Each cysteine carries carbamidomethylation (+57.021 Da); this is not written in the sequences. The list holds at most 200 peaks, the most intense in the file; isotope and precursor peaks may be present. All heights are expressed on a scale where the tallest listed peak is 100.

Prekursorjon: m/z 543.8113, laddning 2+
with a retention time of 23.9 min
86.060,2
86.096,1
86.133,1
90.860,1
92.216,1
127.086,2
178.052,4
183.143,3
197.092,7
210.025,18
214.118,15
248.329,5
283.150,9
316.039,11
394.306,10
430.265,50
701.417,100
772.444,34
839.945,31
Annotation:
430.265	y4
701.417	y7 +SIA
772.444	y8 +A
214.118	b2 +VN
197.092	b2-NH3
86.096	immonium L/I
Top candidate: VNTASIAPVSK, 0.90
Modified residues: none
Theoretical neutral mass: 1085.6081 Da
Matched intensity: 68%
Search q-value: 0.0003
Observed mass: 1085.608 Da
Stretches of unproven order: V1-N2, S5-A7, P8-K11

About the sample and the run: The digestion used trypsin. Data acquired on Q Exactive.